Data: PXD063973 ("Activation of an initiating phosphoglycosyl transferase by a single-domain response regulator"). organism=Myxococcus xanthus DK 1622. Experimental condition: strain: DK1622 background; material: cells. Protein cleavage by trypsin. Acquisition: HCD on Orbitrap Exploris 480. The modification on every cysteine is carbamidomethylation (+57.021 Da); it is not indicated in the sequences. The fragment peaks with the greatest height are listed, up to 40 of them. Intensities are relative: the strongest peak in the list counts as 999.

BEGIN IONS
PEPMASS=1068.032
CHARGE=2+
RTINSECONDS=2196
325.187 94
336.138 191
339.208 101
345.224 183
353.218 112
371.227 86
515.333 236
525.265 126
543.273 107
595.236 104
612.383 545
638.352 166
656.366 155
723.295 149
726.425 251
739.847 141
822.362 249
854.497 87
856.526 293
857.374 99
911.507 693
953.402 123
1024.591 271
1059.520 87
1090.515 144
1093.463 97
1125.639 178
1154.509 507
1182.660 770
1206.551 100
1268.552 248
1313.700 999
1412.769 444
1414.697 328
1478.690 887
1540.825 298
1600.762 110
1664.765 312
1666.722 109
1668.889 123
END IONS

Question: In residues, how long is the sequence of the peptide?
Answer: Peptide length = 20 residues.

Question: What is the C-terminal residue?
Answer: Arginine, written R.

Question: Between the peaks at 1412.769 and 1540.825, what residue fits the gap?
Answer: Observed difference: 128.056. Matching residue: glutamine (Q). Residue mass: 128.059.

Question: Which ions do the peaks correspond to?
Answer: y(13) (1313.700), y(12) (1182.660), y(9) (911.507), y(6) (612.383), y(14) (1412.769), y(15) (1540.825), y(10) (1024.591), y(7) (726.425), b(7) (822.362), y(5) (515.333), b(3) (336.138), y(3) (345.224), y(11) (1125.639), b(6) (723.295), y(16) (1668.889), b(8) (953.402), b(5) (595.236), b(11)-H2O (1206.551), b(10)-H2O (1093.463), p-NH3++ (1059.520)

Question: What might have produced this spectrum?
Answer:
1. FGMMQQVMGTIGQNPGLLGR (0.99)